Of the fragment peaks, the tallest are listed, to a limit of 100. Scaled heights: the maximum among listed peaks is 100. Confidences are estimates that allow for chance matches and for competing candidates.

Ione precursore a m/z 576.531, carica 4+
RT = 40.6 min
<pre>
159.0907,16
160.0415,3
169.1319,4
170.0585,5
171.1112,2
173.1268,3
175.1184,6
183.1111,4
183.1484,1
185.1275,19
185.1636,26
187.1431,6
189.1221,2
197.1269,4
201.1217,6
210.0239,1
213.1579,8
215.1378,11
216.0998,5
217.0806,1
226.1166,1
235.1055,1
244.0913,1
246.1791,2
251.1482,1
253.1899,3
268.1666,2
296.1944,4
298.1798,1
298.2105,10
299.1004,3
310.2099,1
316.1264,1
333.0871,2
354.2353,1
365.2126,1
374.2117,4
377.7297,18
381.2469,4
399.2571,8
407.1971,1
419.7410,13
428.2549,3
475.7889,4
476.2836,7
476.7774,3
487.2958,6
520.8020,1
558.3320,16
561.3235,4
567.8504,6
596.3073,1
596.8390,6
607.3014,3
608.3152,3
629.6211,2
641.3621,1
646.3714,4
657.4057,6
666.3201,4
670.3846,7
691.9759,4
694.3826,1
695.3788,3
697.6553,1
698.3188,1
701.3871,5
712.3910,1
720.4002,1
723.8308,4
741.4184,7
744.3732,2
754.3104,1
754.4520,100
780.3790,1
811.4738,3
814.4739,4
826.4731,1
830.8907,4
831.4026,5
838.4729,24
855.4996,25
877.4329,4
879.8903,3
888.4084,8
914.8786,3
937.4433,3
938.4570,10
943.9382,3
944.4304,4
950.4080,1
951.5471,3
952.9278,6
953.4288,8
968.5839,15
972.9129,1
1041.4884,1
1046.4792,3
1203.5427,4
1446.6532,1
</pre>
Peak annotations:
246.1791,y2 +VK
1203.5427,y9
666.3201,y10++ +K
1446.6532,y11 +D
723.8308,y11++
780.3790,y12++ +L
830.8907,y13++ +T
888.4084,y14++ +D
952.9278,y15++ +E
697.6553,y16+++ +W
213.1579,b2 +LV
374.2117,y6-H2O++
879.8903,y14-NH3++
943.9382,y15-H2O++
944.4304,y15-NH3++
185.1636,a2
159.0907,imm(W)
953.4288,y15++ M+1
First choice: LVWEDTLDKYC[+57.0215]DREYAVK
Est. probability: 99%
Could also be: nothing close
Elemental formula: C103H155N25O33S | Calculated monoisotopic mass: 2302.0940 Da | Backbone bonds with an ion: 9 of 17 | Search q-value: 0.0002 | Protein match: Isoform 2 of Extracellular matrix protein 1 (ECM1, Q16610-2) | Residues: 235-252 | Protein's organism: Homo sapiens | Measured neutral mass: 2302.095 Da

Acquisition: Sample: Homo sapiens. Protein cleavage by trypsin. Fragmentation: HCD; instrument: Q Exactive.